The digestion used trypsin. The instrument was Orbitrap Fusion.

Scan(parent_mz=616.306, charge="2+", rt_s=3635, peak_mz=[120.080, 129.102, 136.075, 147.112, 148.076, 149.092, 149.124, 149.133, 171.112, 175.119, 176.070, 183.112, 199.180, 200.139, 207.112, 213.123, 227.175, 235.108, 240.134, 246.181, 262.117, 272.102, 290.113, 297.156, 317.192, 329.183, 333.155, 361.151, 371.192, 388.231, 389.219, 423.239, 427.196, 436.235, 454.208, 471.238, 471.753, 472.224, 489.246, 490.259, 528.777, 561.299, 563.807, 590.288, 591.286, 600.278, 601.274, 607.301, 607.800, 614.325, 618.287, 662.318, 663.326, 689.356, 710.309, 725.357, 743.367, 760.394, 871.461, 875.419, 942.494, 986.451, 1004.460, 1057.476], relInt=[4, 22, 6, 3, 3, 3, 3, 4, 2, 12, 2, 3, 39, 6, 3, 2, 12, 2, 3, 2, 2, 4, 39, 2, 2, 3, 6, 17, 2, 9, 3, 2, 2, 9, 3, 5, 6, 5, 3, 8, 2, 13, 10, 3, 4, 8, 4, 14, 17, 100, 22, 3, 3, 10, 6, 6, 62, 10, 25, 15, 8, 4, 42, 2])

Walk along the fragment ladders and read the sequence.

Precursor at m/z 616.306 and 2+, hence neutral mass 1230.597 Da.

Reading the y ions from the C-terminus, with water plus a proton (19.018) as the start:
y1 175.119: +156.101 = R
y3 317.192: +142.073 = maybe A + A
y4 388.231: +71.039 = A
y6 614.325: +226.094 = a mass that would fit E + P
y7 743.367: +129.042 = E
y8 871.461: +128.094 = K
y9 942.494: +71.033 = A
Beyond the last y ion, up to the whole peptide (MH+): 289.11 = residues left unassigned

b-ion series, N-terminus onward, starting at 1.007 (a proton):
b1 176.070: +175.063 = F with the terminal +27.99
b2 290.113: +114.043 = N
b3 361.151: +71.038 = A
b4 489.246: +128.095 = K
b5 618.287: +129.041 = E
b ion 986.451: +368.164 = residues left unassigned
Subtract the last b ion from the whole peptide (MH+, less water): 227.14 = a mass that would fit A + R, or L/I + N, or Q + V

Joining the ladders at b 986.451 and y 317.192: 71.03 = A
Joining the ladders at b 986.451 and y 175.119: 71.04 = A

Putting the steps together: [+27.9949]-FNAKE[226.094 Da]AAAR. This is not a full sequence.

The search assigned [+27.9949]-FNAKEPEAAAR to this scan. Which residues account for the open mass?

The gap of 226.094 is PE, calculated 226.095.
Peptide mass: 1230.599 Da (calculated).

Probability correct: 85%
Peak identities:
175.119,y1
317.192,y3
388.231,y4
614.325,y6
743.367,y7
871.461,y8
436.235,y8++
942.494,y9
471.753,y9++
528.777,y10++
176.070,b1
290.113,b2
361.151,b3
489.246,b4
618.287,b5
986.451,b9
725.357,y7-H2O
272.102,b2-H2O
471.238,b4-H2O
472.224,b4-NH3
600.278,b5-H2O
148.076,a1
262.117,a2
333.155,a3
590.288,a5
607.301,p-H2O++
607.800,p-NH3++
200.139,int(AK)
329.183,int(AKE)
120.080,Imm-F